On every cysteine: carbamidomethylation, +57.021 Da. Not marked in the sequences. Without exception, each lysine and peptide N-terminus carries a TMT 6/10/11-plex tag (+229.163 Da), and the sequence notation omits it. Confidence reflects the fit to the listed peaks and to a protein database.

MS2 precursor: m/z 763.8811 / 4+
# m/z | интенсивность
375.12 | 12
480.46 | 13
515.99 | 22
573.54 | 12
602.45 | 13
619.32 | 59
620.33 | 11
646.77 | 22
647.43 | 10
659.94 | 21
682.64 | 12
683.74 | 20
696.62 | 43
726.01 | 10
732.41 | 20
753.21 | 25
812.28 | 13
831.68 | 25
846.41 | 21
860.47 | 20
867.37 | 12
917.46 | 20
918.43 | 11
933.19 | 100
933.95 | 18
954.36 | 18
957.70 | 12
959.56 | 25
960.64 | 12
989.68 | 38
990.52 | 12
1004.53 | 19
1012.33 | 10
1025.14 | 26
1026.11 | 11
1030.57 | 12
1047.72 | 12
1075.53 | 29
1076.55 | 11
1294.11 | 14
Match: ASTLDEIADM[+15.9949]VLDNMIASGQLDESIR [0.99]
Calculated mass: 3051.4943 Da
Bond coverage: 15 of 25
From protein: Sodium bicarbonate cotransporter 3 (SLC4A7, Q9Y6M7)
Taxon: Homo sapiens
Observed mass: 3051.495 Da
Order not fixed by the main ion series: A1-L4, D5-E6, M10-V11, L12-N14, D22-E23, S24-R26
Marked peaks: 375.12 y3+, 619.32 y5+, 732.41 y6+, 860.47 y7+, 917.46 y8+, 1004.53 y9+, 1075.53 y10+, 831.68 y15++, 954.36 y17++, 1012.33 y18++, 1047.72 y19++, 602.45 b4+, 846.41 b6+, 959.56 b7+, 480.46 b7++, 1030.57 b8+, 515.99 b8++, 696.62 b11++, 867.37 b14++, 933.19 b15++, 989.68 b16++, 1025.14 b17++, 620.33 y5+ M+1, 918.43 y8+ M+1, 960.64 b7+ M+1, 1076.55 y10+ M+1

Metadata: The specimen is from Homo sapiens. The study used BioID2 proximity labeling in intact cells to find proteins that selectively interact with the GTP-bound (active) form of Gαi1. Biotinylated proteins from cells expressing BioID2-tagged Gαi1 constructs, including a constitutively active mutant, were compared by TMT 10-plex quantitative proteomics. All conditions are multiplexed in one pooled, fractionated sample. Protein digestion was performed with trypsin. MS2 spectra: CID, acquired on Orbitrap Fusion. Fragment m/z values are accurate only to about 0.5.